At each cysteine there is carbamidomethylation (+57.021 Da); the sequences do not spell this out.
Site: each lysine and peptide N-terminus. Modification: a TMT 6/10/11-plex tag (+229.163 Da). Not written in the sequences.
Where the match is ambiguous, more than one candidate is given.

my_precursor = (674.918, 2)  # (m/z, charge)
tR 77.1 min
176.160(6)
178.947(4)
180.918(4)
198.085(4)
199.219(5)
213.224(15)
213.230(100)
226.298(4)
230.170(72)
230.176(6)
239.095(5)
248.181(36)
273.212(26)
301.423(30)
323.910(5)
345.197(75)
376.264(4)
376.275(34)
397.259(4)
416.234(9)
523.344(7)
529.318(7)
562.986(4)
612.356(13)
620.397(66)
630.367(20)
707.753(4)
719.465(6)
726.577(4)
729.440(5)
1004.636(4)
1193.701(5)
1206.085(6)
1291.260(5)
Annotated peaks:
376.275 y1+ +K
523.344 y2+ +F
620.397 y3+ +P
719.465 y4+ +V
1004.636 y7+ +AIT
345.197 b1+ +N(+0.98)
416.234 b2+ +A
529.318 b3+ +I
630.367 b4+ +T
729.440 b5+ +V
612.356 b4-H2O+
230.170 cleaved tag
Plausible peptides:
1. N(+0.98)AITVPFK | firm, 99%
Share of listed intensity explained: 53%; Cleavages seen: 7 of 7; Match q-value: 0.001; Protein match: Transcriptional regulator protein Pur-beta (Purb, O35295); Observed mass: 1347.821 Da

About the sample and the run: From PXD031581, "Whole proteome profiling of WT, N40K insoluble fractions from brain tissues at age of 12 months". Sample source (organism): Mus musculus. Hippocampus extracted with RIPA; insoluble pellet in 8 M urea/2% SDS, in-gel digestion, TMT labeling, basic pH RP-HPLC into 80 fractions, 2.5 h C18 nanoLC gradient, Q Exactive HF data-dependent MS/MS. The proteins were cleaved with trypsin. Precursors were fragmented using HCD; instrument: Q Exactive HF.